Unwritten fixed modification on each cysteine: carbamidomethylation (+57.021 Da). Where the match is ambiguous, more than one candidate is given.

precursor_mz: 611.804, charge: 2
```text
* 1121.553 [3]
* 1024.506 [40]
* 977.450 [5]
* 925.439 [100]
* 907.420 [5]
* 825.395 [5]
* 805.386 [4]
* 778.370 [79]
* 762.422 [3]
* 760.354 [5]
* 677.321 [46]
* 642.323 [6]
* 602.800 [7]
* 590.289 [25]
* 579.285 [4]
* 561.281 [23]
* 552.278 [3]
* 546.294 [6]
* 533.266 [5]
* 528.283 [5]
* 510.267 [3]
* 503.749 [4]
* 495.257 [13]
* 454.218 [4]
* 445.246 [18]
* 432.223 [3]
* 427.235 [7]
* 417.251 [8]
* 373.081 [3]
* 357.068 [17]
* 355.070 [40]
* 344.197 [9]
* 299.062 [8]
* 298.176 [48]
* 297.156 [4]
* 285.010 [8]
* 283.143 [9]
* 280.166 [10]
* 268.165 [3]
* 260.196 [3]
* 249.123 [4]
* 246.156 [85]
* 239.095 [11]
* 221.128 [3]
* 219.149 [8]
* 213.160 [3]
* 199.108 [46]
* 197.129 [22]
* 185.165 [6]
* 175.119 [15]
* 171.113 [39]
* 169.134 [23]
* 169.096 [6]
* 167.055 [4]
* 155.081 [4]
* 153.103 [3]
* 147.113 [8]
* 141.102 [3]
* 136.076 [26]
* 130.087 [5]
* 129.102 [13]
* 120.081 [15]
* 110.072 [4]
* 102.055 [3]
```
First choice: TPVFTSGTADAR 90%
Monoisotopic mass: 1221.5990 Da | Explained intensity: 75% | Cleavages seen: 10 of 11 | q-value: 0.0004 | Protein: Serine/threonine dehydratase family protein (BTH_I1524, Q2SYD0) | Residues: 85-96 | Protein's organism: Burkholderia thailandensis | Stretches of unproven order: A9-D10
Peak annotations: 925.439 y9+ | 246.156 y2+ | 778.370 y8+ | 298.176 b3+ | 677.321 y7+ | 199.108 b2+ | 1024.506 y10+ | 171.113 a2+ | 590.289 y6+ | 561.281 y11++ | 169.134 internal PV-CO | 197.129 internal PV | 445.246 b4+ | 175.119 y1+ | 120.081 imm. F | 280.166 b3-H2O+ | 344.197 internal PVF | 417.251 a4+ | 602.800 precursor-H2O++ | 427.235 b4-H2O+ | 546.294 b5+ | 977.450 b10+ | 907.420 y9-H2O+ | 528.283 b5-H2O+ | 533.266 y5+ | 760.354 y8-H2O+ | 503.749 y10-H2O++ | 454.218 y9-H2O++ | 249.123 internal FT | 552.278 y11-H2O++ | 221.128 internal FT-CO | 1121.553 y11+ | 432.223 y4+

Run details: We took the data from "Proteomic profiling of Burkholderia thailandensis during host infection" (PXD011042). Organisms in this study: Homo sapiens and Burkholderia thailandensis. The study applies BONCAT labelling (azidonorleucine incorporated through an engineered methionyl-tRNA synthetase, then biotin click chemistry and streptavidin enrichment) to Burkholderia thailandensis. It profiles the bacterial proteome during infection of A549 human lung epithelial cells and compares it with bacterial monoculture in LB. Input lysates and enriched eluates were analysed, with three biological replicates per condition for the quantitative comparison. Enzyme used for proteolysis: trypsin. Recorded on Q Exactive.